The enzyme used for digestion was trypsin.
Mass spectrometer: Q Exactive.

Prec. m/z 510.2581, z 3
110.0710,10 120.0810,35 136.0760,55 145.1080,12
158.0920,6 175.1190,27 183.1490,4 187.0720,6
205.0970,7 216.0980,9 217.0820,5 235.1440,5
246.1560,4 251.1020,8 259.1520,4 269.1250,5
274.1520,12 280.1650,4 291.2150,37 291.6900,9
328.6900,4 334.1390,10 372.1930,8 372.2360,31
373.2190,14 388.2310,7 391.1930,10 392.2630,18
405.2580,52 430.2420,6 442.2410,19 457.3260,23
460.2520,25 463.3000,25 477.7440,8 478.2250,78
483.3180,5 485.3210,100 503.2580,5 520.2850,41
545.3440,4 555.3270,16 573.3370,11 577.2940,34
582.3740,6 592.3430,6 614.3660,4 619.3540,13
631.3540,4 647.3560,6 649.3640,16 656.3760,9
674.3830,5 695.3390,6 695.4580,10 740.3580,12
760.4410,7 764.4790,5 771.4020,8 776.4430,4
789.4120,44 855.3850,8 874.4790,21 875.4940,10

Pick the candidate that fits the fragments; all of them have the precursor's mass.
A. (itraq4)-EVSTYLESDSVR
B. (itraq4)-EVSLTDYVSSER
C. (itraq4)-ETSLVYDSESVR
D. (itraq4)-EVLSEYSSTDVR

Option B.

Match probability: 99%
Fragment ions: 136.0760 = immonium Y | 145.1080 = cleaved tag | 158.0920 = y1-17 | 175.1190 = y1 | 246.1560 = a1 | 274.1520 = b1 | 373.2190 = b2 | 391.1930 = y3 | 442.2410 = b3-18 | 460.2520 = b3 | 478.2250 = y4 | 545.3440 = a4 | 555.3270 = b4-18 | 573.3370 = b4 | 577.2940 = y5 | 656.3760 = b5-18 | 674.3830 = b5 | 740.3580 = y6 | 771.4020 = b6-18 | 789.4120 = b6 | 855.3850 = y7